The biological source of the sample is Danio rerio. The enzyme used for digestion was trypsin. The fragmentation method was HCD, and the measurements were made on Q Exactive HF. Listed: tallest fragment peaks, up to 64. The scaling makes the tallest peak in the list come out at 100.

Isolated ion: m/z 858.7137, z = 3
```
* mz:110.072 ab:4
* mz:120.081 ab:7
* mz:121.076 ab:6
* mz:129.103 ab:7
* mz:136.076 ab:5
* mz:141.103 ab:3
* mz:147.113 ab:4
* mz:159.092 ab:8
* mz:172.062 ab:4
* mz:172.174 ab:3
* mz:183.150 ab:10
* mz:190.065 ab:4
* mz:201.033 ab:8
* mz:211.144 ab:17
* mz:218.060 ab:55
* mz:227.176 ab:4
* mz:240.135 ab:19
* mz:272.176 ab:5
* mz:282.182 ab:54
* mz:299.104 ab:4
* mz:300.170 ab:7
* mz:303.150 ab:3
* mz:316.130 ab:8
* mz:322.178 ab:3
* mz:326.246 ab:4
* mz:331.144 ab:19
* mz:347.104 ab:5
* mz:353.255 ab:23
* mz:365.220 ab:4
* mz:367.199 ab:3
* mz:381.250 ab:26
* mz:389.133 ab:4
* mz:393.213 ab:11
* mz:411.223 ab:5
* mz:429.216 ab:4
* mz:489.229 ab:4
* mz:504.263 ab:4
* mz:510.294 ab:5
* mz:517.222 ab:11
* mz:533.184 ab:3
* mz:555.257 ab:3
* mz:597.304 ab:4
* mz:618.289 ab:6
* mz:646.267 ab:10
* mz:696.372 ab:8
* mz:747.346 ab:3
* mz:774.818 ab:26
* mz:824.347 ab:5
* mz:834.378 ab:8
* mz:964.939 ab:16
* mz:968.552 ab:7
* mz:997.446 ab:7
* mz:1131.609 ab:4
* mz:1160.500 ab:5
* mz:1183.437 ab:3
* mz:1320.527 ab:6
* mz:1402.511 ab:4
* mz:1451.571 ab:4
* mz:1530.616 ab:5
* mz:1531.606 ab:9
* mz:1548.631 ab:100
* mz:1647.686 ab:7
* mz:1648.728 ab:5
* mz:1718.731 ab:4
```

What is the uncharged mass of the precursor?
That works out to 2573.119 Da: (m/z − 1.00728) × 3.

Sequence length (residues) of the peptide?
Length: 21 residues.

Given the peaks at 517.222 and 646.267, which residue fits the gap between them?
Difference 129.045, in line with glutamate (E) (residue mass 129.043).

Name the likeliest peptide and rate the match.
- GC[Carbamidomethyl]IWEPLAVPMC[Carbamidomethyl]YYSENHGYK (confident)

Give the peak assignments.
[(147.113, "y1"), (367.199, "y3"), (504.263, "y4"), (747.346, "y6"), (834.378, "y7"), (997.446, "y8"), (1160.500, "y9"), (1320.527, "y10"), (1451.571, "y11"), (1548.631, "y12"), (774.818, "y12^2"), (1647.686, "y13"), (824.347, "y13^2"), (1718.731, "y14"), (964.939, "y16^2"), (218.060, "b2"), (331.144, "b3"), (517.222, "b4"), (646.267, "b5"), (129.103, "y1-H2O"), (1530.616, "y12-H2O"), (1531.606, "y12-NH3"), (190.065, "a2"), (303.150, "a3"), (489.229, "a4"), (183.150, "int PL-CO"), (211.144, "int PL"), (272.176, "int IW-CO"), (282.182, "int PLA"), (300.170, "int IW"), (316.130, "int WE"), (381.250, "int PLAV"), (389.133, "int PMC[Carbamidomethyl]"), (411.223, "int EPLA"), (429.216, "int IWE"), (110.072, "H immonium"), (136.076, "Y immonium"), (159.092, "W immonium")]

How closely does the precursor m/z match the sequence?
Calculation gives m/z 858.7132, hence an error of +0.6 ppm.